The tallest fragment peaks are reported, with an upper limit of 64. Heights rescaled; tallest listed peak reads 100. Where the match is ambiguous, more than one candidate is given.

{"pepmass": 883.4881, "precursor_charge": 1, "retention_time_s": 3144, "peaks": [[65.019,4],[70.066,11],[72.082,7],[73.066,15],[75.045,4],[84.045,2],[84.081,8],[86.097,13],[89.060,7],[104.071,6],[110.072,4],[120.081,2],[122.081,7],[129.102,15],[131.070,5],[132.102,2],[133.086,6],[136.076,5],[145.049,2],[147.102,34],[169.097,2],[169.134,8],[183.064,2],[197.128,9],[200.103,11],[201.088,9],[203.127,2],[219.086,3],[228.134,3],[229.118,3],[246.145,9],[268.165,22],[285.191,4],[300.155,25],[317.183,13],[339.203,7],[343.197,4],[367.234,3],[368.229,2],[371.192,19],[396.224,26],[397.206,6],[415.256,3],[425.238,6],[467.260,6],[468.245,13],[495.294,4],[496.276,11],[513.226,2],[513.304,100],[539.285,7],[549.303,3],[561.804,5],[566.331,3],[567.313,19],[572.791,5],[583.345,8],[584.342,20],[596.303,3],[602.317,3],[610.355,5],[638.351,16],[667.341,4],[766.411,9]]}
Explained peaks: 246.145 = y2 +QV, 317.183 = y3 +A, 513.304 = y5 +PV, 584.342 = y6 +A, 201.088 = b2 +AE, 300.155 = b3 +V, 371.192 = b4 +A, 468.245 = b5 +P, 567.313 = b6 +V, 638.351 = b7 +A, 766.411 = b8 +Q, 228.134 = y2-H2O, 496.276 = y5-NH3, 549.303 = b6-H2O, 343.197 = a4, 610.355 = a7, 169.097 = int(AP), 169.134 = int(PV-CO), 197.128 = int(PV), 200.103 = int(AQ), 229.118 = int(EV), 268.165 = int(VAP), 339.203 = int(APVA), 367.234 = int(VAPV), 396.224 = int(PVAQ), 397.206 = int(EVAP), 70.066 = immonium P, 72.082 = immonium V, 84.045 = immonium E-H2O
Possible identities: {"AEVAPVAQV": "confident"}
Mods: none
Chemical formula: C39H66N10O13
Mass error: -0.3 ppm
Taxon: Homo sapiens
Stretches of unproven order: A1-E2

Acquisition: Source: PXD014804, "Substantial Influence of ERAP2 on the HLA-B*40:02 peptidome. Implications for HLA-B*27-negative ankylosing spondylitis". The sample was taken from Homo sapiens. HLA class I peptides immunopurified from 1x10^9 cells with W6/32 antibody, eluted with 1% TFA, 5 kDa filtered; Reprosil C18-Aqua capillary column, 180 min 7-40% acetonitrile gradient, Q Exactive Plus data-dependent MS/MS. Conditions of this sample: strain: HMy2.C1R transfected with HLA-B*40:02; material: B lymphoblastoid cells; extract: HLA class I-bound peptides (W6/32 immunoaffinity, acid elution). Digestion: none; peptides measured without protease treatment. The method of fragmentation was HCD.